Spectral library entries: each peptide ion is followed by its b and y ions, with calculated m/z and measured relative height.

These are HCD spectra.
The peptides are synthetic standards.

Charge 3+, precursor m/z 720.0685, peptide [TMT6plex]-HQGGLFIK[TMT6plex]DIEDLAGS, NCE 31
106.050 / 4 "y1"
163.071 / 9 "y2"
234.108 / 4 "y3"
305.169 / 9 "b4 2+"
361.711 / 18 "b5 2+"
367.229 / 7 "b1"
435.245 / 21 "b6 2+"
491.787 / 7 "b7 2+"
495.288 / 2 "b2"
552.309 / 2 "b3"
609.331 / 5 "b4"
670.416 / 25 "b8 2+"
722.415 / 11 "b5"
727.930 / 30 "b9 2+"
784.472 / 20 "b10 2+"
848.993 / 18 "b11 2+"
869.483 / 7 "b6"
906.506 / 100 "b12 2+"
963.048 / 30 "b13 2+"
982.567 / 2 "b7"
998.567 / 20 "b14 2+"
1027.078 / 4 "b15 2+"
1176.631 / 2 "y9"

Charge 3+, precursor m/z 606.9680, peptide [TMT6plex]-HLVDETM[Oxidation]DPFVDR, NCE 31
175.119 / 11 "y1"
240.660 / 3 "b2 2+"
290.146 / 7 "y2"
290.194 / 5 "b3 2+"
317.171 / 18 "y5 2+"
347.708 / 24 "b4 2+"
367.229 / 20 "b1"
389.214 / 7 "y3"
412.229 / 19 "b5 2+"
448.203 / 1 "y7 2+"
462.753 / 13 "b6 2+"
480.313 / 27 "b2"
498.726 / 5 "y8 2+"
536.283 / 13 "y4"
579.382 / 26 "b3"
593.784 / 15 "b8 2+"
633.336 / 100 "y5"
694.409 / 24 "b4"
748.362 / 27 "y6"
823.451 / 18 "b5"
895.398 / 13 "y7"
924.499 / 7 "b6"
996.445 / 7 "y8"
1186.561 / 5 "b8"
1240.515 / 6 "y10"

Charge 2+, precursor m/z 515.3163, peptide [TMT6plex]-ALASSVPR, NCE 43
175.119 / 100 "y1"
272.172 / 57 "y2"
301.207 / 63 "b1"
371.240 / 9 "y3"
414.291 / 47 "b2"
458.272 / 10 "y4"
485.328 / 40 "b3"
545.304 / 15 "y5"
572.361 / 57 "b4"
616.341 / 20 "y6"
659.393 / 86 "b5"
729.425 / 22 "y7"
758.461 / 13 "b6"

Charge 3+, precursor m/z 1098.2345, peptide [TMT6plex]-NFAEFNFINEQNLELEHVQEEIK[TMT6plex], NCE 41
344.213 / 56 "b1"
376.276 / 79 "y1"
489.360 / 39 "y2"
491.282 / 45 "b2"
556.319 / 3 "y7 2+"
562.319 / 51 "b3"
618.402 / 26 "y3"
691.361 / 100 "b4"
747.445 / 23 "y4"
838.430 / 37 "b5"
855.467 / 2 "y12 2+"
875.504 / 35 "y5"
952.473 / 80 "b6"
974.572 / 21 "y6"
1099.541 / 40 "b7"
1111.631 / 9 "y7"
1212.625 / 13 "b8"
1240.673 / 3 "y8"
1326.668 / 5 "b9"
1455.711 / 3 "b10"

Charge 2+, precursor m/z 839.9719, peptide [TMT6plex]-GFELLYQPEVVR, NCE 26
175.119 / 56 "y1"
274.187 / 8 "y2"
287.192 / 16 "b1"
373.256 / 38 "y3"
434.260 / 22 "b2"
563.303 / 61 "b3"
599.351 / 49 "y5"
676.387 / 51 "b4"
727.410 / 30 "y6"
789.471 / 64 "b5"
890.473 / 61 "y7"
952.534 / 47 "b6"
1003.557 / 41 "y8"
1080.593 / 100 "b7"
1116.641 / 50 "y9"
1306.688 / 29 "b9"
1405.756 / 10 "b10"
1504.825 / 24 "b11"

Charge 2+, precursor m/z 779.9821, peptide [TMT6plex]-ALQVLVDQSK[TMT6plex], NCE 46
301.207 / 92 "b1"
376.276 / 16 "y1"
414.291 / 61 "b2"
463.308 / 14 "y2"
542.350 / 100 "b3"
573.340 / 3 "y8 2+"
591.366 / 16 "y3"
641.418 / 34 "b4"
706.393 / 8 "y4"
754.502 / 12 "b5"
805.462 / 5 "y5"
853.571 / 2 "b6"
918.546 / 4 "y6"
968.598 / 3 "b7"
1017.614 / 1 "y7"

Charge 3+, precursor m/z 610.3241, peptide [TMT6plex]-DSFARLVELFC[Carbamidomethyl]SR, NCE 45
175.119 / 45 "y1"
262.151 / 14 "y2"
345.197 / 38 "b1"
403.722 / 22 "b5 2+"
432.229 / 31 "b2"
509.798 / 13 "b7 2+"
569.250 / 27 "y4"
574.319 / 100 "b8 2+"
579.298 / 60 "b3"
630.861 / 33 "b9 2+"
650.335 / 15 "b4"
682.334 / 40 "y5"
742.888 / 27 "y12 2+"
811.377 / 45 "y6"
910.445 / 27 "y7"
1023.529 / 22 "y8"

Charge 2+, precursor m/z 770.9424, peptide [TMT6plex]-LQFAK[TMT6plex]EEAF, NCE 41
166.086 / 5 "y1"
237.123 / 3 "y2"
343.254 / 80 "b1"
471.313 / 100 "b2"
523.842 / 12 "b5 2+"
588.363 / 31 "b6 2+"
618.381 / 61 "b3"
652.884 / 28 "b7 2+"
688.403 / 11 "b8 2+"
689.418 / 50 "b4"
852.466 / 27 "y5"
923.504 / 29 "y6"
1070.572 / 23 "y7"
1198.631 / 16 "y8"

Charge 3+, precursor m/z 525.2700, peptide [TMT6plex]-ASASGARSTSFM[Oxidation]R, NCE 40
175.119 / 100 "y1"
301.207 / 22 "b1"
388.239 / 23 "b2"
415.738 / 28 "b7 2+"
459.276 / 41 "b3"
469.223 / 2 "y3"
509.778 / 12 "b9 2+"
546.308 / 32 "b4"
553.294 / 64 "b10 2+"
556.255 / 6 "y4"
603.330 / 73 "b5"
626.828 / 67 "b11 2+"
637.301 / 3 "y12 2+"
657.302 / 5 "y5"
674.367 / 31 "b6"
700.346 / 4 "b12 2+"
744.334 / 6 "y6"
1105.580 / 11 "b10"

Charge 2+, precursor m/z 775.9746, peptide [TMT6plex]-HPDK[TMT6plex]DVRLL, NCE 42
245.186 / 3 "y2"
367.229 / 48 "b1"
401.287 / 7 "y3"
486.824 / 7 "y6 2+"
500.355 / 100 "y4"
526.300 / 6 "b5 2+"
575.835 / 2 "b6 2+"
579.309 / 13 "b3"
592.864 / 8 "y8 2+"
615.382 / 3 "y5"
653.885 / 4 "b7 2+"
972.640 / 18 "y6"
1051.594 / 13 "b5"
1087.667 / 3 "y7"
1184.720 / 31 "y8"

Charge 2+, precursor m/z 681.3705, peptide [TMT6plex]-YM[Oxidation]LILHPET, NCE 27
249.108 / 1 "y2"
346.161 / 86 "y3"
393.234 / 2 "b1"
483.220 / 9 "y4"
508.794 / 31 "b6 2+"
540.269 / 2 "b2"
557.320 / 3 "b7 2+"
596.304 / 3 "y5"
621.841 / 34 "b8 2+"
653.353 / 8 "b3"
766.437 / 24 "b4"
822.472 / 1 "y7"
879.521 / 70 "b5"
1016.580 / 100 "b6"

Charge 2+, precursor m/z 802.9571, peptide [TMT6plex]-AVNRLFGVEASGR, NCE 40
175.119 / 100 "y1"
232.140 / 11 "y2"
301.207 / 70 "b1"
319.172 / 12 "y3"
390.210 / 59 "y4"
400.276 / 30 "b2"
494.301 / 9 "b7 2+"
514.319 / 18 "b3"
519.252 / 9 "y5"
543.835 / 5 "b8 2+"
546.301 / 5 "y10 2+"
608.356 / 30 "b9 2+"
643.875 / 11 "b10 2+"
670.420 / 18 "b4"
675.342 / 20 "y7"
687.391 / 9 "b11 2+"
715.901 / 9 "b12 2+"
822.410 / 23 "y8"
935.495 / 32 "y9"
987.594 / 7 "b7"
1086.662 / 5 "b8"
1215.705 / 25 "b9"

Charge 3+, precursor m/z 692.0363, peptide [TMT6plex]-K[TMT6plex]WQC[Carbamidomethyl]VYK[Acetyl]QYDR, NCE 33
175.119 / 100 "y1"
290.146 / 5 "y2"
294.218 / 25 "b1 2+"
376.190 / 2 "y5 2+"
387.257 / 19 "b2 2+"
451.287 / 38 "b3 2+"
453.209 / 7 "y3"
457.722 / 2 "y6 2+"
531.302 / 44 "b4 2+"
580.836 / 40 "b5 2+"
581.268 / 9 "y4"
587.428 / 11 "b1"
662.368 / 39 "b6 2+"
747.421 / 31 "b7 2+"
751.373 / 13 "y5"
773.507 / 3 "b2"
811.450 / 23 "b8 2+"
892.982 / 3 "b9 2+"
901.566 / 3 "b3"
914.437 / 21 "y6"
950.495 / 35 "b10 2+"
1013.505 / 8 "y7"
1061.597 / 2 "b4"
1160.665 / 3 "b5"
1173.536 / 14 "y8"
1301.594 / 4 "y9"
1323.728 / 3 "b6"
1487.674 / 6 "y10"
1493.834 / 2 "b7"

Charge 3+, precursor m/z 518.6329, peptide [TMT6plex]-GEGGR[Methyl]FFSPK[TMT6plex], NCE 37
237.168 / 32 "y2 2+"
280.684 / 7 "y3 2+"
287.192 / 6 "b1"
350.701 / 27 "b5 2+"
376.276 / 34 "y1"
416.234 / 20 "b2"
424.235 / 4 "b6 2+"
473.256 / 8 "b3"
473.328 / 100 "y2"
497.769 / 4 "b7 2+"
512.811 / 1 "y6 2+"
530.277 / 19 "b4"
541.285 / 9 "b8 2+"
560.361 / 39 "y3"
569.832 / 21 "y8 2+"
589.811 / 2 "b9 2+"
634.353 / 3 "y9 2+"
700.394 / 86 "b5"
707.429 / 19 "y4"
854.497 / 9 "y5"
1081.563 / 1 "b8"